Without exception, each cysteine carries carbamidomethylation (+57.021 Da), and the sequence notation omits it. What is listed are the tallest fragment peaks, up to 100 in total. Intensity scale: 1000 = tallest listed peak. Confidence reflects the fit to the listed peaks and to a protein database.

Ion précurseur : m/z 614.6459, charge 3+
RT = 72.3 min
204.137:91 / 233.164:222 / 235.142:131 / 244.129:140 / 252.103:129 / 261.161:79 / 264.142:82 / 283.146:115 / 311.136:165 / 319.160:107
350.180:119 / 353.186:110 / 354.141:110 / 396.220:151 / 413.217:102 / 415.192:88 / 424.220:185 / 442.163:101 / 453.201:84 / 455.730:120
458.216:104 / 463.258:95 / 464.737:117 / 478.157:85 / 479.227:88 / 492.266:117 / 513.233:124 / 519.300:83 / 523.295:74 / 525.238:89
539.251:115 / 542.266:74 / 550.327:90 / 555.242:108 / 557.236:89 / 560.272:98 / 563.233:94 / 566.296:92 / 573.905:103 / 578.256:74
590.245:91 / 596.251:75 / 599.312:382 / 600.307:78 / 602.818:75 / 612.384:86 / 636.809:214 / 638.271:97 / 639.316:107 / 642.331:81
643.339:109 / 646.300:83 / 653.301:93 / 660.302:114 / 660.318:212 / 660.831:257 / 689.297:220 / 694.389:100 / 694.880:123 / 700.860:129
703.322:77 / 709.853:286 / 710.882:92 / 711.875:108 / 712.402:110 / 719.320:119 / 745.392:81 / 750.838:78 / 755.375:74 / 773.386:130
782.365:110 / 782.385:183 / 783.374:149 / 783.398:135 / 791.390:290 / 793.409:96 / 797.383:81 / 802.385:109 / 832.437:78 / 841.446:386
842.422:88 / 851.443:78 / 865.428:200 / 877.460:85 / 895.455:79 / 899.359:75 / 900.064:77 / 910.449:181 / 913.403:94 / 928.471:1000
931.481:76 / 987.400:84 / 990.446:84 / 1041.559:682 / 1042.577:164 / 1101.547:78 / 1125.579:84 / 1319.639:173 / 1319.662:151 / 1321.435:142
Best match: IFYVN[Deamidated]YLSELSEHVK [high]
Modifications: deamidation on N5
Formula: C87H128N18O26
Calculated monoisotopic mass: 1840.9247 Da
Precursor error: -4.8 ppm
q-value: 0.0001
Organism: Homo sapiens
Observed mass: 1840.916 Da
Order not shown by the fragments: I1-F2, S11-K15
Ions assigned:
y5 599.31
y6 712.40
y7 841.45
y8 928.47
y8^2 464.74
y9 1041.56
y10^2 602.82
y11 1319.64
y11^2 660.32
y12^2 709.85
y13^2 791.39
b2 261.16
b3 424.22
b4 523.30
y6-H2O 694.39
y8-H2O 910.45
y8-H2O^2 455.73
y12-H2O^2 700.86
y13-H2O^2 782.39
b6-H2O 783.37
a2 233.16
internal SEH 354.14

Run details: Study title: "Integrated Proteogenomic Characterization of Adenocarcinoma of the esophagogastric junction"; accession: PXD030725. The origin of the sample is Homo sapiens. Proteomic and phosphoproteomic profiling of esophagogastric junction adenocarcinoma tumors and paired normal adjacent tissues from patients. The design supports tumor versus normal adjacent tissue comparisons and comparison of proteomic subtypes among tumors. Sample conditions: material: esophagogastric junction tissue. The proteins had been digested by trypsin. For these measurements the instrument was autoflex.